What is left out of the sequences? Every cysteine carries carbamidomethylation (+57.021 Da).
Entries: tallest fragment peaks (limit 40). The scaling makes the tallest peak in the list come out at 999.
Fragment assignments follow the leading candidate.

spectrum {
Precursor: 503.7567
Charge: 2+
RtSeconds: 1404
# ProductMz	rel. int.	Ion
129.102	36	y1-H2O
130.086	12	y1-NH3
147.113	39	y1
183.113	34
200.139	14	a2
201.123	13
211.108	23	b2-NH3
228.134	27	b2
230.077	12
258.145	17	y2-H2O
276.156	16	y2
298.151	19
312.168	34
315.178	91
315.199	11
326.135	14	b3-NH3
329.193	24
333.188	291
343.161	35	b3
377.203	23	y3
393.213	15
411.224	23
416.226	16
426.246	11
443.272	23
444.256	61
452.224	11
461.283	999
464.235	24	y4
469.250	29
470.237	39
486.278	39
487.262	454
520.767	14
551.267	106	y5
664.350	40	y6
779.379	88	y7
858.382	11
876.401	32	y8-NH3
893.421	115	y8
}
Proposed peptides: {"INDISSTEK": "high, 99%"}
Mods: none
Formula: C41H71N11O18
Monoisotopic mass: 1005.4979 Da
Explained intensity: 23%
Cleavages seen: 8 of 8
Taxon: Trichoplusia ni
Stretches of unproven order: none

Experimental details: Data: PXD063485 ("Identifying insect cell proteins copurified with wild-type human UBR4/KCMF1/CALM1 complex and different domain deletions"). The analysed material came from Trichoplusia ni. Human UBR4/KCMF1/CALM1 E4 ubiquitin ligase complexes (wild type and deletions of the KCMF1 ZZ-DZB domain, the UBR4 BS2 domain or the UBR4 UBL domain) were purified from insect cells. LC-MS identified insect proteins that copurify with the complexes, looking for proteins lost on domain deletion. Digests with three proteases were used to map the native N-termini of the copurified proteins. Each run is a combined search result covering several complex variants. Sample details: strain: High Five cells; material: purified recombinant human UBR4/KCMF1/CALM1 complex with copurified insect proteins; extract: HisTrap affinity and size-exclusion purification. Proteolysis: trypsin. Instrument: Orbitrap Exploris 480 (fragmentation by HCD).